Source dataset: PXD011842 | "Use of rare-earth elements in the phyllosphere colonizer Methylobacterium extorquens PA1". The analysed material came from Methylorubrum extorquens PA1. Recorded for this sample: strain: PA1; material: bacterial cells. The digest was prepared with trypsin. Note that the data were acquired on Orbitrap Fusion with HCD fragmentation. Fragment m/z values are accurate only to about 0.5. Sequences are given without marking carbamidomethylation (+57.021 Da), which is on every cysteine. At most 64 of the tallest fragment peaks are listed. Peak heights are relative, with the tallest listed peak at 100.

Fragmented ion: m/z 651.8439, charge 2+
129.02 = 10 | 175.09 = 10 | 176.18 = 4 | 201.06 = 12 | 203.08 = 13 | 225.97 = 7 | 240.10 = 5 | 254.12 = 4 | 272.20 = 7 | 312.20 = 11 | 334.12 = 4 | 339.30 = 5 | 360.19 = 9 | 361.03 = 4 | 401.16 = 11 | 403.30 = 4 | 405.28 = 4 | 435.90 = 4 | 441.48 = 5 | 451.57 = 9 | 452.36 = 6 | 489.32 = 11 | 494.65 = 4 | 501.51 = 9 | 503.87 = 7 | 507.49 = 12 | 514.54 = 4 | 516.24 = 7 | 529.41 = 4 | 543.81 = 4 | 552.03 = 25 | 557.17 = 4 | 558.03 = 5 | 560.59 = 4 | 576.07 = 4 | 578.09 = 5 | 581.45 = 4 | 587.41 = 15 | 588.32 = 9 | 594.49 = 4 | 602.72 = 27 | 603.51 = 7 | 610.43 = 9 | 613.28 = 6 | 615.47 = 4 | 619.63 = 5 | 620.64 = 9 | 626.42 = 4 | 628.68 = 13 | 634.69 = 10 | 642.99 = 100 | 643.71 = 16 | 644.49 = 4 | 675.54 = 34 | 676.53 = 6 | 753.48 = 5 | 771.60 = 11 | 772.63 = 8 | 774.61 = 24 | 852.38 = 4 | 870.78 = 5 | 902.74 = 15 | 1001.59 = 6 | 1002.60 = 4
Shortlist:
1. EAAEKVWEKGR, 0.99
Modified residues: none; Molecular formula: C57H91N17O18; Calculated mass: 1301.6728 Da; Cleavages seen: 9 of 10; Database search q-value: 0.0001; Precursor neutral mass: 1301.673 Da; Order not fixed by the main ion series: K9-G10
Fragment annotation: 175.09 [y1]; 201.06 [b2]; 254.12 [b3-H2O]; 272.20 [b3]; 360.19 [y3]; 401.16 [b4]; 489.32 [y4]; 507.49 [y8-H2O++]; 529.41 [b5]; 552.03 [y9++]; 587.41 [y10++]; 610.43 [b6-H2O]; 642.99 [p-H2O++]; 643.71 [p-NH3++]; 675.54 [y5]; 676.53 [y5 isotope]; 774.61 [y6]; 902.74 [y7]